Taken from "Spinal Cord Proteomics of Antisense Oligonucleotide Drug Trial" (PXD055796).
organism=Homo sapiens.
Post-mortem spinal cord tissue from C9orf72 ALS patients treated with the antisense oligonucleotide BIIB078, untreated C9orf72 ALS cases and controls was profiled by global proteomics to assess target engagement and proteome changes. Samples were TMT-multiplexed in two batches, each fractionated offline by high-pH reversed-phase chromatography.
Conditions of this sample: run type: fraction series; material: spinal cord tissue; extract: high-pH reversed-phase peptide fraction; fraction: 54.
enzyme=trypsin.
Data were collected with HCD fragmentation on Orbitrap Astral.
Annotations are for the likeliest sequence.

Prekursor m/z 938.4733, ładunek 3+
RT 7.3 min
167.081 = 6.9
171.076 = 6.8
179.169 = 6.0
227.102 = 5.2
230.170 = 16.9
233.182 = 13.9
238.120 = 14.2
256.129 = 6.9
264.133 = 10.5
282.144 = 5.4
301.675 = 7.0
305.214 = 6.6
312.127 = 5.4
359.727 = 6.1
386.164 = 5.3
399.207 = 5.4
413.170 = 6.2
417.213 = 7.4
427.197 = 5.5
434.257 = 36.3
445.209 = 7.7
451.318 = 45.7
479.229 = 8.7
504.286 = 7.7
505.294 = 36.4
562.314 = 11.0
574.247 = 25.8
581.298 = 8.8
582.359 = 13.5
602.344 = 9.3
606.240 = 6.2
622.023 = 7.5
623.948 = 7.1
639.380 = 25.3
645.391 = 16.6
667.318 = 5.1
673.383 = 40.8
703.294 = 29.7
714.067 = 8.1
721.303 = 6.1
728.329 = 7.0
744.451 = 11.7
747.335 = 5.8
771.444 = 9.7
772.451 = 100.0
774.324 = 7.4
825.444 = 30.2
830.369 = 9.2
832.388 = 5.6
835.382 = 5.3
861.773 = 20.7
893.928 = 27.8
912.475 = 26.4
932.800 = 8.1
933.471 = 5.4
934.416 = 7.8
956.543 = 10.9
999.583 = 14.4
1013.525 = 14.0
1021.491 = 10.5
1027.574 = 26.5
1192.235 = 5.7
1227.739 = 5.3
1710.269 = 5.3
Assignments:
- 238.120: internal PSA-H2O
- 256.129: internal PSA
- 264.133: internal PPS-H2O
- 282.144: internal PPS
- 305.214: whole tag
- 434.257: b1+
- 445.209: internal PPSY
- 451.318: y1+
- 505.294: b2+
- 574.247: internal PPSYE
- 582.359: y2+
- 602.344: b3+
- 606.240: internal PSYEE
- 639.380: y3+
- 645.391: a4+
- 673.383: b4+
- 703.294: internal PPSYEE
- 744.451: a5+
- 772.451: b5+
- 825.444: y5+
- 893.928: y14++
- 912.475: y6+
- 932.800: parent-NH3+++
- 956.543: b7+
- 999.583: a8+
- 1013.525: y7+
- 1021.491: y17++
- 1027.574: b8+
Best hit: (tmtpro)-EAPAVPSAPPSYEEATSGEGMK(tmtpro)
Probability correct: 99%
PTMs: a TMTpro tag on the N-terminus and a TMTpro tag on K22 | Formula: C110[13C]14H195N25[15N]4O42S | Monoisotopic mass: 2812.4086 Da | Intensity explained: 69% | Backbone bonds with an ion: 13 of 21 | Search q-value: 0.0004 | From protein: Protein lifeguard 2 (FAIM2, Q9BWQ8) | Location: 27-48 | Stretches of unproven order: P6-S7, P9-A15, G18-E19